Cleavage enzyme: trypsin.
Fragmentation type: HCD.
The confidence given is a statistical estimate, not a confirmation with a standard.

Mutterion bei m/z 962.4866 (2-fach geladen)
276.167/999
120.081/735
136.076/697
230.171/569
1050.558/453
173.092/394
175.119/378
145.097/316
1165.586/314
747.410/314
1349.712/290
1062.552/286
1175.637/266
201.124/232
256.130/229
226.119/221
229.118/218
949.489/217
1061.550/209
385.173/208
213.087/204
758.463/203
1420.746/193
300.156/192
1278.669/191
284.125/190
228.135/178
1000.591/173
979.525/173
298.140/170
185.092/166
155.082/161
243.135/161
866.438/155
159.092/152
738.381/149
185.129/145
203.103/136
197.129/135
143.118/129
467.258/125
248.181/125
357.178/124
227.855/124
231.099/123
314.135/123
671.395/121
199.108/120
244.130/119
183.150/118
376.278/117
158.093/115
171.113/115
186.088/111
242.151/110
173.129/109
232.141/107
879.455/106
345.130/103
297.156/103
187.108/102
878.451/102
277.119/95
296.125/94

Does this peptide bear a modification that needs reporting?
No, nothing to report.

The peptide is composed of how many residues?
Its length is 18 residues.

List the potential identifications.
TATETAALDALQSIFDTR - 0.99

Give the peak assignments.
- y1, 175.119
- y2, 276.167
- y6, 738.381
- y7, 866.438
- y8, 979.525
- y9, 1050.558
- y10, 1165.586
- y11, 1278.669
- y12, 1349.712
- y13, 1420.746
- b2, 173.092
- y1-NH3, 158.093
- b2-H2O, 155.082
- b3-H2O, 256.130
- b4-H2O, 385.173
- a2, 145.097
- internal SI-CO, 173.129
- internal AL, 185.129
- internal SI, 201.124
- internal TE-CO, 203.103
- internal TE-H2O, 213.087
- internal TAA-H2O, 226.119
- internal LD, 229.118
- internal TE, 231.099
- internal LQ, 242.151
- internal TAA, 244.130
- internal ALD, 300.156
- imm F, 120.081

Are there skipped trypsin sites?
None were missed.

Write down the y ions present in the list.
y1, y2, y6, y7, y8, y9, y10, y11, y12 and y13.

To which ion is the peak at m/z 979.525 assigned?
m/z 979.525 represents y8, namely the last 8 residues (LQSIFDTR), charge 1+.